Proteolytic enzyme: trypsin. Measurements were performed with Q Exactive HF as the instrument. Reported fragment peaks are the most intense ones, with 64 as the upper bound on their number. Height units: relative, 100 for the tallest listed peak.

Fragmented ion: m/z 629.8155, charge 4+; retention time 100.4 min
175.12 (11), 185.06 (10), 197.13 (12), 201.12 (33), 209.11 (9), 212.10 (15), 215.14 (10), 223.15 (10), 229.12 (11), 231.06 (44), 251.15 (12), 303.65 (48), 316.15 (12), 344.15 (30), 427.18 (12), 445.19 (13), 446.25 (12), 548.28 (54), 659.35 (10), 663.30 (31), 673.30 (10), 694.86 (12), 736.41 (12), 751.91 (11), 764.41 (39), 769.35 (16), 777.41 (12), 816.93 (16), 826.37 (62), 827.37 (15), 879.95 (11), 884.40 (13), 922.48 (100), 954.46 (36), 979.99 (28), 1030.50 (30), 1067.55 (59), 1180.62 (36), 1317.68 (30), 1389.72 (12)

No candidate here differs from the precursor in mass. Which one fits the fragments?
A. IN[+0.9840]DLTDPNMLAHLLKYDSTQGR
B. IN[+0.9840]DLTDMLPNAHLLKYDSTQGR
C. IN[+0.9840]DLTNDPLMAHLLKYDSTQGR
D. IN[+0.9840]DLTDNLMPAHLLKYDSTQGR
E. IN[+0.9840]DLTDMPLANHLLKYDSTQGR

IN[+0.9840]DLTDPNMLAHLLKYDSTQGR, listed as A.

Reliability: 0.98
Matched peaks: 175.12 is y1 | 197.13 is LT-H2O internal | 201.12 is a2 | 209.11 is AH internal | 212.10 is PN internal | 215.14 is LT internal | 223.15 is HL-CO internal | 229.12 is b2 | 231.06 is N[+0.9840]D internal | 251.15 is HL internal | 316.15 is a3 | 344.15 is b3 | 445.19 is N[+0.9840]DLT internal | 548.28 is y5 | 659.35 is y11++ | 663.30 is y6 | 673.30 is b6 | 694.86 is y12++ | 816.93 is y14++ | 826.37 is y7 | 884.40 is b8 | 922.48 is y16++ | 954.46 is y8 | 979.99 is y17++ | 1030.50 is y18++ | 1067.55 is y9 | 1180.62 is y10 | 1317.68 is y11